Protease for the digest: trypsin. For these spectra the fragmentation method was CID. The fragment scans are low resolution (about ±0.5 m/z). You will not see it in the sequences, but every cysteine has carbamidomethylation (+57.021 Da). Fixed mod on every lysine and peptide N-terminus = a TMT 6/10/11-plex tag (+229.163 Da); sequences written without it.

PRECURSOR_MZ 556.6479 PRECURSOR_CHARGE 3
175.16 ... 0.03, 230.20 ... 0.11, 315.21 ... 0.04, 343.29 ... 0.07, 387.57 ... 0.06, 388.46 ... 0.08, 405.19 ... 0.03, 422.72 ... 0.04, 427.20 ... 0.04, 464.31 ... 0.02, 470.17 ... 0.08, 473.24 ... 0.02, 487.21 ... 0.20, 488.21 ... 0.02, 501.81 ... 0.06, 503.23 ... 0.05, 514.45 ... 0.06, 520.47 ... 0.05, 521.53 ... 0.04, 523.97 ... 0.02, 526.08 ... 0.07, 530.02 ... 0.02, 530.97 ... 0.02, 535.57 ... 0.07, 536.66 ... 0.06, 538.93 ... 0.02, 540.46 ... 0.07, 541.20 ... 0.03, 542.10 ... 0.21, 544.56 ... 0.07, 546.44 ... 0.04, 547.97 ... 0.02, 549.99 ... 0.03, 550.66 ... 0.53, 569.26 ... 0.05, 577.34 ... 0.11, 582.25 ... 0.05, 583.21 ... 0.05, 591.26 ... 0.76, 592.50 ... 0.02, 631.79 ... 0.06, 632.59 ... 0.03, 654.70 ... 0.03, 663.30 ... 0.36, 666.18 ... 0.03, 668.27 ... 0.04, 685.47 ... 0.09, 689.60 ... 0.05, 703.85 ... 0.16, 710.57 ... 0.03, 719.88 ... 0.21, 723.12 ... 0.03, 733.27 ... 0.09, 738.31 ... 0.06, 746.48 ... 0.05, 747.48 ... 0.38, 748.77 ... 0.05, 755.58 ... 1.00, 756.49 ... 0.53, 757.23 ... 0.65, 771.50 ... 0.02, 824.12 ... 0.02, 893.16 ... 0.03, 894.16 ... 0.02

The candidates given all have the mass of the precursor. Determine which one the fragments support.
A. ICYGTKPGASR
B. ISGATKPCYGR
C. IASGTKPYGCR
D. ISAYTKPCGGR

A.

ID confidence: near certain, 99%
Explained peaks: {"y1": 175.16, "y5": 487.21, "y6(2+)": 422.72, "y7(2+)": 473.24, "y8(2+)": 501.81, "y10(2+)": 663.30, "b1": 343.29, "b2": 503.23, "b6(2+)": 591.26, "b9(2+)": 703.85, "b10(2+)": 747.48, "y5-NH3": 470.17, "p-H2O(3+)": 550.66, "y5 iso1": 488.21}